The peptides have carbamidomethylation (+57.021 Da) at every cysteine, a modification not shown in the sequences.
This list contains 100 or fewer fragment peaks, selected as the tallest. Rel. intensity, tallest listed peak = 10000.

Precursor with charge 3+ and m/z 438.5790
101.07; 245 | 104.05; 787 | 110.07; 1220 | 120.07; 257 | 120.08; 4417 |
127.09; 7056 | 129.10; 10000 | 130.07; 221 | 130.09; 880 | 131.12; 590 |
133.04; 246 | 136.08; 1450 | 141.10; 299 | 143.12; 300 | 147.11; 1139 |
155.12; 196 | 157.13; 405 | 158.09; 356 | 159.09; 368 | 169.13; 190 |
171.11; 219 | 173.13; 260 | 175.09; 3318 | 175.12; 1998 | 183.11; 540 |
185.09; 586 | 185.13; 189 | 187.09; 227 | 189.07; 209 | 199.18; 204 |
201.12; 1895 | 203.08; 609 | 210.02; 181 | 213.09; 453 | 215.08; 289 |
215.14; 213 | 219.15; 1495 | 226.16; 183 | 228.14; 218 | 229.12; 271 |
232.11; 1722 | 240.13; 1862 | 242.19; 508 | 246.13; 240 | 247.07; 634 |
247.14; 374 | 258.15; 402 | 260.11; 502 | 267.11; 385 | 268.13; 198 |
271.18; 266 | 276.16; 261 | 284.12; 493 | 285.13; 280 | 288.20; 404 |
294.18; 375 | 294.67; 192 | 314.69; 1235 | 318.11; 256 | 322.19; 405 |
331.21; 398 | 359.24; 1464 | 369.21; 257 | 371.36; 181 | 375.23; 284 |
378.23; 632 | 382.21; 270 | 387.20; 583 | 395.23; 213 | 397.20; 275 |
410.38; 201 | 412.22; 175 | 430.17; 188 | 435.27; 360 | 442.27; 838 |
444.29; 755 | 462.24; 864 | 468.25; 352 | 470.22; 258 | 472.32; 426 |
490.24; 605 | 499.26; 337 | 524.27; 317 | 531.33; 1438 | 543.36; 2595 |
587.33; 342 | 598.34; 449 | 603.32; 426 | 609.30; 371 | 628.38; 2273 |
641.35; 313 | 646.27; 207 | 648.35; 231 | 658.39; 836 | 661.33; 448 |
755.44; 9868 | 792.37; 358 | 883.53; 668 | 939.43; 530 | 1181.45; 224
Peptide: AMDIKPDAIALR
How sure: 0.99
Molecular formula: C57H100N16O17S; Error: -1.6 ppm; Intensity explained: 31%; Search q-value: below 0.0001; Source protein: Rieske domain-containing protein (DPMN_006726, A0A9D4RV85); Location: 202-213; Neutral mass: 1312.715 Da; Order not fixed by the main ion series: A1-M2
Peak assignments:
| m/z | ion |
|---|---|
| 755.44 | y7 |
| 175.09 | a2 |
| 543.36 | y5 |
| 175.12 | y1 |
| 359.24 | y3 |
| 442.27 | y8^2 |
| 658.39 | y6 |
| 104.05 | imm(M) |
| 883.53 | y8 |
| 378.23 | y7^2 |
| 203.08 | b2 |
| 284.12 | internal PDA |
| 472.32 | y4 |
| 288.20 | y2 |
| 158.09 | y1-NH3 |
| 468.25 | internal PDAIA |
| 271.18 | y2-NH3 |
| 369.21 | y7-H2O^2 |
| 318.11 | b3 |
| 412.22 | internal KPDA |

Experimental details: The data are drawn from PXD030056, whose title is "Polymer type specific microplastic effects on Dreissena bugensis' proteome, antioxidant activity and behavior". This one is from Dreissena rostriformis bugensis. Recorded for this sample: material: digestive gland. Protease: trypsin. Acquisition instrument: Q Exactive HF-X.